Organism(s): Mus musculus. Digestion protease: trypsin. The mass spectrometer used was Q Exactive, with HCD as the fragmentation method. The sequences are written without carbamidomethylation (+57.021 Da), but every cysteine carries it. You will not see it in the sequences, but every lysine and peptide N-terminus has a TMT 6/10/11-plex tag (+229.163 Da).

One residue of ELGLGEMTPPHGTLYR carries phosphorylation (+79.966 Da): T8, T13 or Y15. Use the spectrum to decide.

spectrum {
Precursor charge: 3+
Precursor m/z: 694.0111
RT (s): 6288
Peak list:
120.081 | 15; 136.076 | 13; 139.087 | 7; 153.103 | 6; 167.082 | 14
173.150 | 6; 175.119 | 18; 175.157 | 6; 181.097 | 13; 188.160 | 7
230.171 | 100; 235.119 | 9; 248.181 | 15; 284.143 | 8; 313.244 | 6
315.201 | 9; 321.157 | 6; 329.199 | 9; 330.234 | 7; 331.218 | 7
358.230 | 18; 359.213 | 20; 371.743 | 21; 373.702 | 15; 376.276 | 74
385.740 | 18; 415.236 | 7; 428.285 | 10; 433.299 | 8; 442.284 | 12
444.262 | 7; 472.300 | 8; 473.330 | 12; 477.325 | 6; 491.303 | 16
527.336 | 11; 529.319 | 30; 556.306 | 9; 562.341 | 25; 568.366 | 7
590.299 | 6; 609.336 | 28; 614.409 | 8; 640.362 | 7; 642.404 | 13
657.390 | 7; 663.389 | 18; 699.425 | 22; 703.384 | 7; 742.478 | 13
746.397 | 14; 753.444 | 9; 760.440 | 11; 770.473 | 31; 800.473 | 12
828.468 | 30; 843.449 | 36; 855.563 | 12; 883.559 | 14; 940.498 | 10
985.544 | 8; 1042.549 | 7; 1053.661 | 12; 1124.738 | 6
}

It sits on T8: ELGLGEMT(ph)PPHGTLYR. What is seen for y6++ at 373.702, y5 at 609.336 and y7 at 843.449 fits T8 and does not fit T13. What is seen for y6++ at 373.702, y5 at 609.336 and y7 at 843.449 fits T8 and does not fit Y15.

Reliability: very high
Fragment ions:
* 175.119 = y1
* 609.336 = y5
* 746.397 = y6
* 373.702 = y6++
* 843.449 = y7
* 940.498 = y8
* 359.213 = b1
* 472.300 = b2
* 529.319 = b3
* 642.404 = b4
* 699.425 = b5
* 828.468 = b6
* 321.157 = y2-NH3
* 1042.549 = b8-H3PO4
* 331.218 = a1
* 614.409 = a4
* 800.473 = a6
* 136.076 = immonium Y
* 230.171 = tag ion